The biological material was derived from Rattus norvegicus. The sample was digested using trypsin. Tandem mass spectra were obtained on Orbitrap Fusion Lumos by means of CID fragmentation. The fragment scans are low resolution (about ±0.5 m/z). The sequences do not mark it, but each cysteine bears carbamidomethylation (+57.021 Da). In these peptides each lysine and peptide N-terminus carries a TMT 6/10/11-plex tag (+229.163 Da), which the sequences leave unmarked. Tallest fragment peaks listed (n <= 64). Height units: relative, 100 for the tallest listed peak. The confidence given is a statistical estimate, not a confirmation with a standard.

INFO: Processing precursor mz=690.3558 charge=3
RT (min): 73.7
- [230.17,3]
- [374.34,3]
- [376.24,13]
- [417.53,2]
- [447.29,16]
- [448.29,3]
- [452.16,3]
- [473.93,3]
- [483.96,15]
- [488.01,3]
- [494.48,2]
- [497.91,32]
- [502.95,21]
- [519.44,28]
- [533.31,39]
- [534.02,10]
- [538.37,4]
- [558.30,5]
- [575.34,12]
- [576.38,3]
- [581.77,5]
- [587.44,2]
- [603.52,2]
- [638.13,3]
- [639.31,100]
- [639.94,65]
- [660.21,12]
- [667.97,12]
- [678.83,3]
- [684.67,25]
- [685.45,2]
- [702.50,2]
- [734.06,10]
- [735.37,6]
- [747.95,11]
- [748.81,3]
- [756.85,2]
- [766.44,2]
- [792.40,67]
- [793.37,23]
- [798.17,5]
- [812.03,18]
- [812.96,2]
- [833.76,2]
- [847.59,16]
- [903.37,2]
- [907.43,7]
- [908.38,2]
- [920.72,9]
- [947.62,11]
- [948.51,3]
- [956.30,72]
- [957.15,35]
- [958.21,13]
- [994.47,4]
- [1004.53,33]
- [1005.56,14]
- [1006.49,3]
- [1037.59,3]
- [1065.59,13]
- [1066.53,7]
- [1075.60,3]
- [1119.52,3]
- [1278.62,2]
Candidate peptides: {"KCSCAPDGCQAK": 0.99}
Modifications: only the fixed ones; Calculated monoisotopic mass: 2068.0472 Da; Matched intensity: 61%; From protein: Alanine--glyoxylate aminotransferase 2, mitochondrial (Agxt2, Q64565); Protein positions: 249-260; Protein's organism: Rattus norvegicus; Measured neutral mass: 2068.046 Da; Order taken from the database: S3-C4
Assignments:
374.34,b2^2
376.24,y1
447.29,y2
448.29,y2 M+1
497.91,b4^2
502.95,y7^2
533.31,b5^2
538.37,y8^2
558.30,y3-NH3
575.34,y3
576.38,y3 M+1
581.77,b6^2
587.44,b1
639.31,b7^2
667.97,b8^2
684.67,parent-H2O^3
735.37,y4
747.95,b9^2
792.40,y5
793.37,y5 M+1
812.03,b10^2
847.59,b11^2
907.43,y6
908.38,y6 M+1
994.47,b4
1004.53,y7
1005.56,y7 M+1
1037.59,a5
1065.59,b5
1066.53,b5 M+1
1075.60,y8